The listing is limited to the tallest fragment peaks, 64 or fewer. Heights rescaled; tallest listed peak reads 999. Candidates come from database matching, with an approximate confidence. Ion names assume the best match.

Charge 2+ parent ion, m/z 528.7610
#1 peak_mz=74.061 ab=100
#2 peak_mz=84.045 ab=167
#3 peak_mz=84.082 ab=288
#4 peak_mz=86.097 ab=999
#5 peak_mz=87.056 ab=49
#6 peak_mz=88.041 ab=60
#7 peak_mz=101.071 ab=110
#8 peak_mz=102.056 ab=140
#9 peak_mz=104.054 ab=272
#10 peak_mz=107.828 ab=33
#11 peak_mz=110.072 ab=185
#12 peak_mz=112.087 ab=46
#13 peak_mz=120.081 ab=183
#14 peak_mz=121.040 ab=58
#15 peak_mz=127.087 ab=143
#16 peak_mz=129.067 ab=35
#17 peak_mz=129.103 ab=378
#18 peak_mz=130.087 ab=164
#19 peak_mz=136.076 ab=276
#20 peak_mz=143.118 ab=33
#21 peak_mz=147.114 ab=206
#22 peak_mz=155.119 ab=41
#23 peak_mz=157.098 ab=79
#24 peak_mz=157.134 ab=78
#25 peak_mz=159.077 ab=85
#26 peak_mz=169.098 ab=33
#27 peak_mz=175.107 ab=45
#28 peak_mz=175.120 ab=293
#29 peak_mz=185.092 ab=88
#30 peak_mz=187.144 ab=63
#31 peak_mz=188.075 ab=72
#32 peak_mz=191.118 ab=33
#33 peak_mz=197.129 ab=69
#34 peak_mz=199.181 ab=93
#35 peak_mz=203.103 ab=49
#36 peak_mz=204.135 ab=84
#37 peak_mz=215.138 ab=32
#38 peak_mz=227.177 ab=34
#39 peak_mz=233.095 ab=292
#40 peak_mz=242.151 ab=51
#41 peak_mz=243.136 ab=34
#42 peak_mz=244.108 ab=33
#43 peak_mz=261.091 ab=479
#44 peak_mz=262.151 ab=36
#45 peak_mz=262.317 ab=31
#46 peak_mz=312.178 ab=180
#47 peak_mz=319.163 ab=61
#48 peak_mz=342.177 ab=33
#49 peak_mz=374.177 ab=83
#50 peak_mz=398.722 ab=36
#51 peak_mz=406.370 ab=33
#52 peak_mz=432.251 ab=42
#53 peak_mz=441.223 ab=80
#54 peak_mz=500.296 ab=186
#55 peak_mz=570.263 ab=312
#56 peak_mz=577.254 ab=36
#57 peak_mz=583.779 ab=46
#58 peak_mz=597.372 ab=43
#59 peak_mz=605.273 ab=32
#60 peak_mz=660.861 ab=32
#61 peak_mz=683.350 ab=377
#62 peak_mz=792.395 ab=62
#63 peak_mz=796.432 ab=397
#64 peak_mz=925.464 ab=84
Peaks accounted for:
175.120 → y1
312.178 → y2
441.223 → y3
570.263 → y4
683.350 → y5
342.177 → y5(2+)
796.432 → y6
398.722 → y6(2+)
925.464 → y7
261.091 → b2
374.177 → b3
233.095 → a2
199.181 → int LL-28
215.138 → int EL-28
227.177 → int LL
243.136 → int EL
84.045 → imm E-18
86.097 → imm L/I
102.056 → imm E
104.054 → imm M
110.072 → imm H
112.087 → imm R-17
Match: MELLEEHR [0.99]
PTMs: none
Monoisotopic mass: 1055.5070 Da
Explained intensity: 56%
Bonds covered: 7 of 7
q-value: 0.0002

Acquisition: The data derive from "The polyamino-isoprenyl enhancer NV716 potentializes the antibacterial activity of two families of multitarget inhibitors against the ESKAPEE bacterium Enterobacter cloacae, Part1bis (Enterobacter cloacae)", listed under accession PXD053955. organism=Enterobacter cloacae. Experimental condition: strain: ATCC 23355; material: cell lysate; extract: streptavidin enrichment of click-labelled proteins. enzyme=trypsin. Instrument = Q Exactive Plus. Note that fragments of known charge are reported as if singly charged.